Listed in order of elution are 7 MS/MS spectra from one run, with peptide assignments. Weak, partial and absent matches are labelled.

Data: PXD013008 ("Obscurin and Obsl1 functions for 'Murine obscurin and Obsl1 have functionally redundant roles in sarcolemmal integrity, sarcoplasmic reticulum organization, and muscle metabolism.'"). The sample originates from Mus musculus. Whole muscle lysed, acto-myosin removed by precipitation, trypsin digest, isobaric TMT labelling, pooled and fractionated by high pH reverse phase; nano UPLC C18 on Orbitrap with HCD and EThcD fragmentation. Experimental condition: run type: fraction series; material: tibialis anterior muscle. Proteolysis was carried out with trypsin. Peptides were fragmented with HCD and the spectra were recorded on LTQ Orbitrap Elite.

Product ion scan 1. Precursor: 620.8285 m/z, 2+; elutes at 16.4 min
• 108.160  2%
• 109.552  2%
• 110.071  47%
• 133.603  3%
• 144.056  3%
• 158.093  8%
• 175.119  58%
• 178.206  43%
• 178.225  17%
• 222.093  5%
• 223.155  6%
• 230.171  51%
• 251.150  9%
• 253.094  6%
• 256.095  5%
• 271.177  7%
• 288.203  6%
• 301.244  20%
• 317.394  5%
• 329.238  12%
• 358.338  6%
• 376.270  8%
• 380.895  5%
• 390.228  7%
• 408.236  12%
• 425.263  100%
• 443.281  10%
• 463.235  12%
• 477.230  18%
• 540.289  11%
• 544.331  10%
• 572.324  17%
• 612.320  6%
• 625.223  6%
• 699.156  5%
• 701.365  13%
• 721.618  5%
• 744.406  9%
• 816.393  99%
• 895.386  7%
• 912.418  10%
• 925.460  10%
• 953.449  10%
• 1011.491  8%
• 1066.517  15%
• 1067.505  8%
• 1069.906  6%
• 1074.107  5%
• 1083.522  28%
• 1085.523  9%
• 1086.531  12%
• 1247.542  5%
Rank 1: [TMT6plex]-VNEEDHLR - high
Fragment ions: y1 at 175.119 | y2 at 288.203 | y3 at 425.263 | y4 at 540.289 | y7 at 912.418 | b1 at 329.238 | b2 at 443.281 | b3 at 572.324 | b4 at 701.365 | b5 at 816.393 | b6 at 953.449 | b6^2 at 477.230 | y1-NH3 at 158.093 | y2-NH3 at 271.177 | y3-NH3 at 408.236 | y7-NH3 at 895.386 | a1 at 301.244 | a3 at 544.331 | a6 at 925.460 | p-NH3^2 at 612.320 | int(HL-CO) at 223.155 | int(HL) at 251.150 | int(DH) at 253.094 | immonium H at 110.071 | cleaved tag at 230.171

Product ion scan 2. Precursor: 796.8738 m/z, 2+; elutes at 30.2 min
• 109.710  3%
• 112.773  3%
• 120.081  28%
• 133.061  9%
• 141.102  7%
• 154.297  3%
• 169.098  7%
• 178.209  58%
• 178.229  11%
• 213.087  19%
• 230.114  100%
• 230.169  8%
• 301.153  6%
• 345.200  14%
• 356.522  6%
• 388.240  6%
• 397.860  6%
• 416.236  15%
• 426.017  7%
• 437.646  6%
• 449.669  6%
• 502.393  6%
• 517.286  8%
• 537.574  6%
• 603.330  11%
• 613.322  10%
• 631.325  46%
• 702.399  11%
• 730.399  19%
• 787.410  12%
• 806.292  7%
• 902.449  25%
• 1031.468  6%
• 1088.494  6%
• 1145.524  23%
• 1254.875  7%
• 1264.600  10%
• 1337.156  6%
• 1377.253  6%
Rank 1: [TMT6plex]-DATNVGDEGGFAPN - high
Fragment ions: y1 at 133.061 | y2 at 230.114 | y3 at 301.153 | b1 at 345.200 | b2 at 416.236 | b3 at 517.286 | b4 at 631.325 | b5 at 730.399 | b6 at 787.410 | b7 at 902.449 | b8 at 1031.468 | b9 at 1088.494 | b10 at 1145.524 | y2-NH3 at 213.087 | b4-H2O at 613.322 | a2 at 388.240 | a4 at 603.330 | a5 at 702.399 | int(AP-CO) at 141.102 | int(AP) at 169.098 | immonium F at 120.081 | cleaved tag at 230.169

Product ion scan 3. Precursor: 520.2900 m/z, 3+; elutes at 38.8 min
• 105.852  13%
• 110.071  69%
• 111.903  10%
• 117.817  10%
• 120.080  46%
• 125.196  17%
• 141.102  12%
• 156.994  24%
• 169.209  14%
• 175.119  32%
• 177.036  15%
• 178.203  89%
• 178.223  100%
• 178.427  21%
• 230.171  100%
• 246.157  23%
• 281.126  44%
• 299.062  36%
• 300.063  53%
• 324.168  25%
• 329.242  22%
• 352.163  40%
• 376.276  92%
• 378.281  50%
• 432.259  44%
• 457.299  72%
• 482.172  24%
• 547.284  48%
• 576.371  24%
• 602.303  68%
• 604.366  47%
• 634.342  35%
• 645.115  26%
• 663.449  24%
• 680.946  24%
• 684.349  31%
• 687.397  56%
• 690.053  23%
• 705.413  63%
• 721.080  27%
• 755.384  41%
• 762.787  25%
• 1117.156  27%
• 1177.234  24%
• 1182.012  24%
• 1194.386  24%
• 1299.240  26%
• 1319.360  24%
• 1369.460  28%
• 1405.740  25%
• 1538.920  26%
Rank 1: [TMT6plex]-VAGFTVAHDVSAR - high
Fragment ions: y1 at 175.119 | y2 at 246.157 | y4 at 432.259 | y5 at 547.284 | y6 at 684.349 | y7 at 755.384 | b1 at 329.242 | b3 at 457.299 | b4 at 604.366 | b5 at 705.413 | b5-H2O at 687.397 | a4 at 576.371 | int(HDV) at 352.163 | immonium H at 110.071 | immonium F at 120.080 | cleaved tag at 230.171

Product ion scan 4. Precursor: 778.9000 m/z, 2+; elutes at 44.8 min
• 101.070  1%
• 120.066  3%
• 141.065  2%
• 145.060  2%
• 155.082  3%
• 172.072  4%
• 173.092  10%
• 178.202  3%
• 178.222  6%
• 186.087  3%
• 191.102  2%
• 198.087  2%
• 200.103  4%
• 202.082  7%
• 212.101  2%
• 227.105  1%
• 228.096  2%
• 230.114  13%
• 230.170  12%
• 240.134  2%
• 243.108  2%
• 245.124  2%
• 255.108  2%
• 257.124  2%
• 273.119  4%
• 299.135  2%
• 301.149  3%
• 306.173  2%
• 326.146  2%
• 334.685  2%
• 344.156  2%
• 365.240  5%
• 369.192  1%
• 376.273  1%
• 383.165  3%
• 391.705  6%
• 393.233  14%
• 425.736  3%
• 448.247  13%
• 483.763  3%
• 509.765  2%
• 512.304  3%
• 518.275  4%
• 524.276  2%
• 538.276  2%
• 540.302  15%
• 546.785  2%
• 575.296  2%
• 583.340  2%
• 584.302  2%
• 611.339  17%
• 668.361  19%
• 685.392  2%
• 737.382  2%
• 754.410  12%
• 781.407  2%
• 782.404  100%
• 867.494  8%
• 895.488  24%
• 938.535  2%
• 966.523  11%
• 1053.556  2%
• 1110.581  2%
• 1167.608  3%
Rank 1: [TMT6plex]-YFAGNLASGGAAGAT - high
Fragment ions: y1 at 120.066 | y2 at 191.102 | b1 at 393.233 | b2 at 540.302 | b3 at 611.339 | b4 at 668.361 | b5 at 782.404 | b6 at 895.488 | b7 at 966.523 | b8 at 1053.556 | b9 at 1110.581 | b10 at 1167.608 | y2-H2O at 173.092 | y3-H2O at 230.114 | y4-H2O at 301.149 | a1 at 365.240 | a2 at 512.304 | a3 at 583.340 | a5 at 754.410 | a6 at 867.494 | a7 at 938.535 | int(SG) at 145.060 | int(GN) at 172.072 | int(GGA) at 186.087 | int(GAA) at 200.103 | int(SGG) at 202.082 | int(AGN) at 243.108 | int(GGAA) at 257.124 | int(ASGG) at 273.119 | cleaved tag at 230.170

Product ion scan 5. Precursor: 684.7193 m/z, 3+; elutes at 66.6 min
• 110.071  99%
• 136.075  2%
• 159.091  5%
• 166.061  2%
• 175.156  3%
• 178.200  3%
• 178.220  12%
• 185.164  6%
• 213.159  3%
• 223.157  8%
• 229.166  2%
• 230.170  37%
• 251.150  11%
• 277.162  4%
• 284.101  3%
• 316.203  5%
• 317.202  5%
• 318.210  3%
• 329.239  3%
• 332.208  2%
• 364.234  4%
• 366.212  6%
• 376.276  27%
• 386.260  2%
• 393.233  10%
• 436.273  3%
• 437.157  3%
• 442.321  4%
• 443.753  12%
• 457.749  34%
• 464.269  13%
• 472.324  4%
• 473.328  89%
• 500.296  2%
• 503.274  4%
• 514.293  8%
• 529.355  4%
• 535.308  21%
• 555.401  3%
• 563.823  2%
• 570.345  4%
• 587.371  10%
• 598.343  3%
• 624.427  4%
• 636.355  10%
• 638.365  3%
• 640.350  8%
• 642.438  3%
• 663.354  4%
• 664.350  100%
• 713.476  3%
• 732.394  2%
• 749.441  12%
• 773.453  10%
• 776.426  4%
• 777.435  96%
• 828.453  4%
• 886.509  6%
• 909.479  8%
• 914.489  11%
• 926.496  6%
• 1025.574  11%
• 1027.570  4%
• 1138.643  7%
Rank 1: [TMT6plex]-YAAELHLVH[Oxidation]WNPK[TMT6plex] - fairly high
Fragment ions: y1 at 376.276 | y2 at 473.328 | y3 at 587.371 | y4 at 773.453 | y5 at 926.496 | y6 at 1025.574 | y7 at 1138.643 | y8^2 at 638.365 | b1 at 393.233 | b2 at 464.269 | b3 at 535.308 | b4 at 664.350 | b5 at 777.435 | b6 at 914.489 | b6^2 at 457.749 | b7 at 1027.570 | b7^2 at 514.293 | b8^2 at 563.823 | b9^2 at 640.350 | y3-NH3 at 570.345 | y5-NH3 at 909.479 | a2 at 436.273 | a4 at 636.355 | a5 at 749.441 | int(LV-CO) at 185.164 | int(LV) at 213.159 | int(LH-CO) at 223.157 | int(LH) at 251.150 | int(LHL) at 364.234 | int(LVH[Oxidation]) at 366.212 | int(HLVH[Oxidation]) at 503.274 | immonium H at 110.071 | immonium Y at 136.075 | immonium W at 159.091 | cleaved tag at 230.170

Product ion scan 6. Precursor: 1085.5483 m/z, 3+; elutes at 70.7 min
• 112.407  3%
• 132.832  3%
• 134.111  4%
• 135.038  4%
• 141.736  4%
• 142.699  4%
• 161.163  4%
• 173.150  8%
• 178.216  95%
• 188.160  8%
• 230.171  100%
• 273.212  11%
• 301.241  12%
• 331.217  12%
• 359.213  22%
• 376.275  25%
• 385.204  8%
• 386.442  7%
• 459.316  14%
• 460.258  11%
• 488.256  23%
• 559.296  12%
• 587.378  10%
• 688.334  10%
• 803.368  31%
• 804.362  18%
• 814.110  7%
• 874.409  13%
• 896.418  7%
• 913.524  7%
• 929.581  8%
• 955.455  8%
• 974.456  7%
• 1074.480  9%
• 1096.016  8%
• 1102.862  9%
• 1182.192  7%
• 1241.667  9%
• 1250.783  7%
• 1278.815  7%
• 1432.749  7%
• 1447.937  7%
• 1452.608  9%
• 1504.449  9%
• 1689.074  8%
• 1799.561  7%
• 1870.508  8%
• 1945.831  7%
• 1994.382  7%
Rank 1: [TMT6plex]-EEAEDAAEEEK[TMT6plex]EELEEGLLQM[Oxidation]K[TMT6plex] at M+2 - fairly high
Fragment ions: y1 at 376.275 | b1 at 359.213 | b2 at 488.256 | b3 at 559.296 | b4 at 688.334 | b5 at 803.368 | b6 at 874.409 | b8 at 1074.480 | b13^2 at 974.456 | y2-CH4SO at 459.316 | a1 at 331.217 | a2 at 460.258 | cleaved tag at 230.171

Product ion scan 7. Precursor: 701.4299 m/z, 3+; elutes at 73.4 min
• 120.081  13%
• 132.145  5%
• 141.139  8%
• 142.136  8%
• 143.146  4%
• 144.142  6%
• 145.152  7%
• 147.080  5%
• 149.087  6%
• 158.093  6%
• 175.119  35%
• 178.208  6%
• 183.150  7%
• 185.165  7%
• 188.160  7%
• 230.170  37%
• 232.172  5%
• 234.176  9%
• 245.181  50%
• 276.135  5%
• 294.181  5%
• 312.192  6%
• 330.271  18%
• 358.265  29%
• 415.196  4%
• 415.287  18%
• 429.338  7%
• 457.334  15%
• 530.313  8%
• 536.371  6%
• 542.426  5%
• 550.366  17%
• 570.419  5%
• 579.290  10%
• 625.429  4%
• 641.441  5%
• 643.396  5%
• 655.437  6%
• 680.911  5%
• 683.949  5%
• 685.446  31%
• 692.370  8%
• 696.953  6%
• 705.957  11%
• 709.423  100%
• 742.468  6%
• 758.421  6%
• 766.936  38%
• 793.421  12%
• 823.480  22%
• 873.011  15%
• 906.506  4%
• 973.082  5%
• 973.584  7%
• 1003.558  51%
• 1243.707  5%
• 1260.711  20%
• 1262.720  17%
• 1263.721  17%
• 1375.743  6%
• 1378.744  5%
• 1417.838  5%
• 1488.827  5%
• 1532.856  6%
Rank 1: unassigned